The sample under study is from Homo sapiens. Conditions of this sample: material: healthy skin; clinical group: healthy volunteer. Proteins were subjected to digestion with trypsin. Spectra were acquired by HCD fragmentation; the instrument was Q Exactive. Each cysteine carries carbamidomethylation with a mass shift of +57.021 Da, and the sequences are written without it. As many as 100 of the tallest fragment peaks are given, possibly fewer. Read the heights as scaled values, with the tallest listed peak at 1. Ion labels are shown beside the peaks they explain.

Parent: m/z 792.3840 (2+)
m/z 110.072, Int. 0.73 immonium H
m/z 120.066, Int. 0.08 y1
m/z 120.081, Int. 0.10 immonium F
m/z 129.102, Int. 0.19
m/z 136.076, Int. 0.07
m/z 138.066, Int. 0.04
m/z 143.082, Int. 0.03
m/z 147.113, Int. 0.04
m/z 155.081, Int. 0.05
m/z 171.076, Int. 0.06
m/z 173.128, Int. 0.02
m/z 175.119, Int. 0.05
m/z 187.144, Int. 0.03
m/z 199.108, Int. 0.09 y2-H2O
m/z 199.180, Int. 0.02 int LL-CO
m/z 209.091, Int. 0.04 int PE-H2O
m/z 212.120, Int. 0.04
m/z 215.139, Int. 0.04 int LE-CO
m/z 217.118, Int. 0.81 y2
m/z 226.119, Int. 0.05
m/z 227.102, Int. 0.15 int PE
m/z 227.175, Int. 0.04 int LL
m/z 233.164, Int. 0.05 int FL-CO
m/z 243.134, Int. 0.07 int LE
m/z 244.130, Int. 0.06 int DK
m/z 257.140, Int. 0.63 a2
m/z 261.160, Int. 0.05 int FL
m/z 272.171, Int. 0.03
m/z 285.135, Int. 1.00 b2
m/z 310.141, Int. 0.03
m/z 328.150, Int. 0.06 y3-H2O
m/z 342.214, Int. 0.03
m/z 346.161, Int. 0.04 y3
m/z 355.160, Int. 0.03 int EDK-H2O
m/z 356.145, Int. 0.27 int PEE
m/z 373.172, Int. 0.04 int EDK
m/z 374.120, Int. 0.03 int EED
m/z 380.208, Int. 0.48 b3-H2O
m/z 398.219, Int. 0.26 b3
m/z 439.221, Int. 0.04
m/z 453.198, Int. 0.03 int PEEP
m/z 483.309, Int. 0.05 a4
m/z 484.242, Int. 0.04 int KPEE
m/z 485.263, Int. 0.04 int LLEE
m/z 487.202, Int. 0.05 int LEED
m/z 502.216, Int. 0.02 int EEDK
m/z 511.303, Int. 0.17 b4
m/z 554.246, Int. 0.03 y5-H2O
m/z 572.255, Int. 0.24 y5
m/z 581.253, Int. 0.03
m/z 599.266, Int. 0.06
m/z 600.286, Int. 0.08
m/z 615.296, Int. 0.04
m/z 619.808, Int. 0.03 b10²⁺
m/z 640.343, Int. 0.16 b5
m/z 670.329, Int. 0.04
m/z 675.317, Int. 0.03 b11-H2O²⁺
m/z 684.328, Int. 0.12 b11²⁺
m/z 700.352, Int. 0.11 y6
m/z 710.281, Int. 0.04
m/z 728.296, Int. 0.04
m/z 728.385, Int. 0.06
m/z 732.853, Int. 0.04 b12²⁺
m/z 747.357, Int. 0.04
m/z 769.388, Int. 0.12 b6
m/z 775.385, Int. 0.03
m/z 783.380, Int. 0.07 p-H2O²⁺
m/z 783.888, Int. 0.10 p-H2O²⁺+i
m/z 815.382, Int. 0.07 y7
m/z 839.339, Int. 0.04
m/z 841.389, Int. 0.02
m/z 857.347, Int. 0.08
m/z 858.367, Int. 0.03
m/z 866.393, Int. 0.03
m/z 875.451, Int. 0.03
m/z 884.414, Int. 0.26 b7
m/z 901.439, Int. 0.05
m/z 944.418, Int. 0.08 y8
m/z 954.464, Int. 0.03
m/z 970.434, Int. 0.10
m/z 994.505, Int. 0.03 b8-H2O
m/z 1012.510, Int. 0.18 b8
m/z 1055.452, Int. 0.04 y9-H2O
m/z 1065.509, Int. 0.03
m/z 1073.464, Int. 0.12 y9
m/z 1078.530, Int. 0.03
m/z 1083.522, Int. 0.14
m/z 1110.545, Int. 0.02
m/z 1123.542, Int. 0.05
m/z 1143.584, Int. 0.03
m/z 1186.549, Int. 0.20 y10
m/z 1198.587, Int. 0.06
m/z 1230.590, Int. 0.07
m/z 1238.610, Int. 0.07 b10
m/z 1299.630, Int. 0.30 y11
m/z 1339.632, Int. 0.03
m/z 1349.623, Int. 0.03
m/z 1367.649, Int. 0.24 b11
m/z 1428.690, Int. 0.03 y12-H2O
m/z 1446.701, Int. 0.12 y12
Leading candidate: HFLLEEDKPEEPT
ID confidence: firm
Not ruled out: nothing close
Formula: C71H106N16O25
Theoretical neutral mass: 1582.7515 Da
Intensity explained: 79%
Cleavages seen: 11 of 12
Source protein: Fatty acid synthase (FASN, P49327)
Position in protein: 1516-1528
Termini: one end was not made by the enzyme
Order not shown by the fragments: P9-E10